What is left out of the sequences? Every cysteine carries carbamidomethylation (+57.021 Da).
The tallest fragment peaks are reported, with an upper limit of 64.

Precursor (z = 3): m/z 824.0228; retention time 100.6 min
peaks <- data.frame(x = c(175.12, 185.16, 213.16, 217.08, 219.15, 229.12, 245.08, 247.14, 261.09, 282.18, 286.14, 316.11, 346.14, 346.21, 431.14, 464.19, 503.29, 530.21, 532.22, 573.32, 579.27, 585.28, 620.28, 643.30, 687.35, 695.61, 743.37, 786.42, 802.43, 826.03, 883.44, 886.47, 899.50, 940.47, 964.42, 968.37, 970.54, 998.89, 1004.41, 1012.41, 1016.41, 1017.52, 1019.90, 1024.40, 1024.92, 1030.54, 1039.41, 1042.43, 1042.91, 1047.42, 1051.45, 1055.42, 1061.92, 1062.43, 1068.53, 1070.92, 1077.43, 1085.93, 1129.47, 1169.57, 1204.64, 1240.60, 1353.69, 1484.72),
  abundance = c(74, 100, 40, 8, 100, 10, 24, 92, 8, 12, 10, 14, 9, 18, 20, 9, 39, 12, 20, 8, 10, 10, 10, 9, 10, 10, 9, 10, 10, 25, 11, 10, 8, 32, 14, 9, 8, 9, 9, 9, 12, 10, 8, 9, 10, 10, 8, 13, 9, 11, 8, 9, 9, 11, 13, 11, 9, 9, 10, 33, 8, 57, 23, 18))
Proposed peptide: none found

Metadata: The sample derives from Homo sapiens. The sample: strain: MO3.13 oligodendroglial cell line; material: cells; treatment: untreated control; medium: DMEM high glucose with 10% FBS. The proteins were cleaved with trypsin. The instrument in this experiment was Q Exactive; ions were fragmented by HCD.